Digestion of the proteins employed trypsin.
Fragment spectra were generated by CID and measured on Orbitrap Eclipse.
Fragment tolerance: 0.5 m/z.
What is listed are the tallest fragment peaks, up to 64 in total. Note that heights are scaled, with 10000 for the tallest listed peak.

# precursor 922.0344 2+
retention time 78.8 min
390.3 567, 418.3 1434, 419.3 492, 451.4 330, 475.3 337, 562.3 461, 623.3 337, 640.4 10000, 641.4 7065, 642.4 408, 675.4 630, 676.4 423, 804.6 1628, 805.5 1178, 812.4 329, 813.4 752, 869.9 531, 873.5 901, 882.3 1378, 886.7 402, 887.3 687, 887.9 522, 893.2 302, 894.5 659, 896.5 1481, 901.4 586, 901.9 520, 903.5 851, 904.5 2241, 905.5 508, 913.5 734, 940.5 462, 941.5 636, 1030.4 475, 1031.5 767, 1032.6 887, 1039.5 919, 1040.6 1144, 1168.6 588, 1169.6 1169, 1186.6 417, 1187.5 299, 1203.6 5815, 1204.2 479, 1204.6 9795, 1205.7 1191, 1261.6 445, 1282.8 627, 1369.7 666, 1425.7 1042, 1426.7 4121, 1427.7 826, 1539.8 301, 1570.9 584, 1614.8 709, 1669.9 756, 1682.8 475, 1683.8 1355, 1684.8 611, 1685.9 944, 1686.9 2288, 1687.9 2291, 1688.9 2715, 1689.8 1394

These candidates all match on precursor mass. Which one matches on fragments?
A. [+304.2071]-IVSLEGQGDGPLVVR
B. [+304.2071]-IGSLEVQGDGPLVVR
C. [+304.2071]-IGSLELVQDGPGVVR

[+304.2071]-IGSLEVQGDGPLVVR, choice B. The counts of b and y ions that match are 8 for A, 15 for B and 9 for C.

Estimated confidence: 99%
Assigned peaks: 640.4 (y_6), 812.4 (y_8), 940.5 (y_9), 1039.5 (y_10), 1168.6 (y_11), 1425.7 (y_14), 418.3 (b_1), 475.3 (b_2), 562.3 (b_3), 675.4 (b_4), 804.6 (b_5), 903.5 (b_6), 1031.5 (b_7), 1203.6 (b_9), 623.3 (y_6-17), 1186.6 (b_9-17), 390.3 (a_1), 419.3 (b_1 13C), 1187.5 (b_9-17 13C)